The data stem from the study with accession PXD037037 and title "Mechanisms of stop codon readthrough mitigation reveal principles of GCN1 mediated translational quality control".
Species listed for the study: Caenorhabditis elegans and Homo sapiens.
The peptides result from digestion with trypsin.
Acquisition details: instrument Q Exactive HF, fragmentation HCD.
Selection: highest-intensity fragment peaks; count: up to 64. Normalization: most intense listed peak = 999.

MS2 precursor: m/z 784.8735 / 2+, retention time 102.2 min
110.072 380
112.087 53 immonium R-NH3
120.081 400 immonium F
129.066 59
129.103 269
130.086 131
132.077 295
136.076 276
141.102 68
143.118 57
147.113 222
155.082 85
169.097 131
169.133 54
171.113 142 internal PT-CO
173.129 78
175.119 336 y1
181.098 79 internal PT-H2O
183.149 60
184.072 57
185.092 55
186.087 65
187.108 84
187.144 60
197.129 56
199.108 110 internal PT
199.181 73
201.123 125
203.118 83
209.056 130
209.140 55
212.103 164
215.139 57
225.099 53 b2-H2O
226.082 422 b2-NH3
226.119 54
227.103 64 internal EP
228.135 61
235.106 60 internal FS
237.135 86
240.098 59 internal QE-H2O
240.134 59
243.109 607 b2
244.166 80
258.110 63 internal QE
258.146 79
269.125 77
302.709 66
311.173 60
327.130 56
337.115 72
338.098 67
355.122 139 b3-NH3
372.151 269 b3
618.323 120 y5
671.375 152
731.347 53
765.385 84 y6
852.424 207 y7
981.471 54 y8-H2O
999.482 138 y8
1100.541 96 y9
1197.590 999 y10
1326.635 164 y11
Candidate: NQEPTFSFTNVER
Match probability: 99%
Formula: C68H101N19O24
Error: +3.7 ppm
Share of listed intensity explained: 53%
Cleavages seen: 8 of 12
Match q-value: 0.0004
Species: Caenorhabditis elegans
Precursor neutral mass: 1567.732 Da
Specificity: one end was not made by the enzyme
Order not fixed by the main ion series: N1-Q2, T9-E12